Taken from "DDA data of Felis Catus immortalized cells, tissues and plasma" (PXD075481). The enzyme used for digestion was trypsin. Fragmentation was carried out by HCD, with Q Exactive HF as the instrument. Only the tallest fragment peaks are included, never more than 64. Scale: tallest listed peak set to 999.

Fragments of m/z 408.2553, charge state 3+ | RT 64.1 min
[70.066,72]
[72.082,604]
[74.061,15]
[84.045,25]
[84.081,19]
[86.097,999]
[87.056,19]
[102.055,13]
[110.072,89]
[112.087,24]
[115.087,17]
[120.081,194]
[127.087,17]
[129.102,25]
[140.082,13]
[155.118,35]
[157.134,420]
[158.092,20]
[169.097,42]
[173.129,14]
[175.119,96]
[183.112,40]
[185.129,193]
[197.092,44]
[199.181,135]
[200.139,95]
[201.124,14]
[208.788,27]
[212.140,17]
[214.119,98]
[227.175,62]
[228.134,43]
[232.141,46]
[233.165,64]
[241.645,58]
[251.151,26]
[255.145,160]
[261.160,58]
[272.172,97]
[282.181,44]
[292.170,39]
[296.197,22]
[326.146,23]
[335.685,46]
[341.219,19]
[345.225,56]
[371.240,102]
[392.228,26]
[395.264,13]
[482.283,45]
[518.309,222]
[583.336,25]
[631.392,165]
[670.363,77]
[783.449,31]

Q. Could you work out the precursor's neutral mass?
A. 1221.744 Da; that is (m/z − 1.00728) times 3.

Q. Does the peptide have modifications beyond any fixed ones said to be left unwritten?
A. No.

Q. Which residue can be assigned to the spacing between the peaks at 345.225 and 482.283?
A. It works out to 137.058, which fits histidine (H) (residue mass 137.059).

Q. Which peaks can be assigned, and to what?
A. 72.082 = V immonium, 74.061 = T immonium, 86.097 = L/I immonium, 87.056 = N immonium, 110.072 = H immonium, 112.087 = R-NH3 immonium, 158.092 = y1-NH3, 173.129 = LS-CO internal, 175.119 = y1, 183.112 = LS-H2O internal, 197.092 = b2-NH3, 199.181 = LL-CO internal, 200.139 = NL-CO internal, 201.124 = LS internal, 214.119 = b2, 227.175 = LL internal, 228.134 = NL internal, 232.141 = y2, 241.645 = y4++, 251.151 = HL internal, 292.170 = y5++, 326.146 = STH internal, 335.685 = y6++, 341.219 = NLL internal, 345.225 = y3, 392.228 = y7++, 482.283 = y4, 583.336 = y5, 670.363 = y6, 783.449 = y7

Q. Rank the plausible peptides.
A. VNLLLSTHLGR
Probability correct: 90%
Lower-ranked matches: -

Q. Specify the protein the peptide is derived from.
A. Glycosyl hydrolase family 13 catalytic domain-containing protein (SLC3A2, A0ABI8A966), residues 491 to 501.

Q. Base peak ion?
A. The annotation at m/z 86.097 is L/I immonium, which stands for the immonium ion of leucine or isoleucine.